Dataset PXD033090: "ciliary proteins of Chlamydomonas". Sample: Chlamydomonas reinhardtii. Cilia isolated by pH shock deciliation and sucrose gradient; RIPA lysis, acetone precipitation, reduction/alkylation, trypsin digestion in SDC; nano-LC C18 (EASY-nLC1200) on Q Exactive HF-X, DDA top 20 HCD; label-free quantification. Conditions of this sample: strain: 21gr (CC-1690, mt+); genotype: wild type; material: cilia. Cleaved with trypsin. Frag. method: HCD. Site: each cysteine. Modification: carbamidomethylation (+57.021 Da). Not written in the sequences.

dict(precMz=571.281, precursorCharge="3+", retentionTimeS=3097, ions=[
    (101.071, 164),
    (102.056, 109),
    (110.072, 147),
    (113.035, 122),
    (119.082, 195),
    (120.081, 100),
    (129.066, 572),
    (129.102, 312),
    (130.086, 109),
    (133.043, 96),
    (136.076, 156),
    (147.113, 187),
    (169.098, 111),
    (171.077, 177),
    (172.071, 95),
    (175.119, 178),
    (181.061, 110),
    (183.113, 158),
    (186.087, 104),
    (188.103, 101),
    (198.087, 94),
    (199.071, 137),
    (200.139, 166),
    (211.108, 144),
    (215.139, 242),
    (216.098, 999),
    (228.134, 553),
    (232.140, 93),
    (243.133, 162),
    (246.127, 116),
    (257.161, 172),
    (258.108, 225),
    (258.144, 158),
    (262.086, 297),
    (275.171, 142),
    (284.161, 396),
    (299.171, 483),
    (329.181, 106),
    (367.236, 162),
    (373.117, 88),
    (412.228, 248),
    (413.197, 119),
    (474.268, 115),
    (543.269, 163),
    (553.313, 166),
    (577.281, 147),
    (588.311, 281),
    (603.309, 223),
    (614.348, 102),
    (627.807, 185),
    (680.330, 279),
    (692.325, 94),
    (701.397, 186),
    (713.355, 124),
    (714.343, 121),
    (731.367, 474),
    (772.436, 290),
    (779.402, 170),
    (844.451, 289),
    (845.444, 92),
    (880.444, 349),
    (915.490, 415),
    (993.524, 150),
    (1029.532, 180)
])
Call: TNLETCITVHMHQK
How sure: 0.99
Alternatives: none
Modifications: only the fixed ones
Calculated monoisotopic mass: 1710.8182 Da
Backbone bonds with an ion: 12 of 13
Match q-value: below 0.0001
Measured neutral mass: 1710.821 Da
Order taken from the database: T1-N2
Fragment annotation:
m/z 101.071: imm. Q
m/z 102.056: imm. E
m/z 110.072: imm. H
m/z 129.102: y1-H2O
m/z 130.086: y1-NH3
m/z 133.043: imm. C(cam)
m/z 147.113: y1
m/z 188.103: a2
m/z 198.087: b2-H2O
m/z 199.071: b2-NH3
m/z 216.098: b2
m/z 257.161: y2-H2O
m/z 258.144: y2-NH3
m/z 275.171: y2
m/z 329.181: b3
m/z 412.228: y3
m/z 543.269: y4
m/z 577.281: y9++
m/z 627.807: y10++
m/z 680.330: y5
m/z 692.325: y11++
m/z 779.402: y6
m/z 880.444: y7
m/z 993.524: y8